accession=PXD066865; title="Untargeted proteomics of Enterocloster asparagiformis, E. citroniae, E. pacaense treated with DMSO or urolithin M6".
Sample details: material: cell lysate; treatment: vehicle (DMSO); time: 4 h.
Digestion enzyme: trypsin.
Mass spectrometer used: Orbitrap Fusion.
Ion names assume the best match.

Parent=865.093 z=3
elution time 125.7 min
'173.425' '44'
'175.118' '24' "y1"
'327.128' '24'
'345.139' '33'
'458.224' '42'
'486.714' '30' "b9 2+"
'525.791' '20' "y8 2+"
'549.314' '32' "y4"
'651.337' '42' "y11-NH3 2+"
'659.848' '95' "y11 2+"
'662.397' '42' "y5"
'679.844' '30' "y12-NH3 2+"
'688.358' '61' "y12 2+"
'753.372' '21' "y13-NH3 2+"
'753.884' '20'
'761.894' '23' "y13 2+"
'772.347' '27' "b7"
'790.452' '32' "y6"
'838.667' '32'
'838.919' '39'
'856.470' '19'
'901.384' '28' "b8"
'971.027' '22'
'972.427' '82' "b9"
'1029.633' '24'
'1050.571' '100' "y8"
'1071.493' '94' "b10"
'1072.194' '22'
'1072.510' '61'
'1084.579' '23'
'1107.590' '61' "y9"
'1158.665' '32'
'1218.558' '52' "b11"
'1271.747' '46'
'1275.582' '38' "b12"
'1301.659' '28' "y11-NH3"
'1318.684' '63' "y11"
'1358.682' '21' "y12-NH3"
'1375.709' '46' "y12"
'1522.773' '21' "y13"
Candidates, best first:
* KNEGDEVEAVFGPNGPYQLNFIR: high
Calculated mass: 2592.2609 Da | Matched intensity: 70% | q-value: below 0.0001 | Protein match: GMP synthase [glutamine-hydrolyzing] (guaA, C0D6D3) | Taxon: [Clostridium] asparagiforme | Observed mass: 2592.257 Da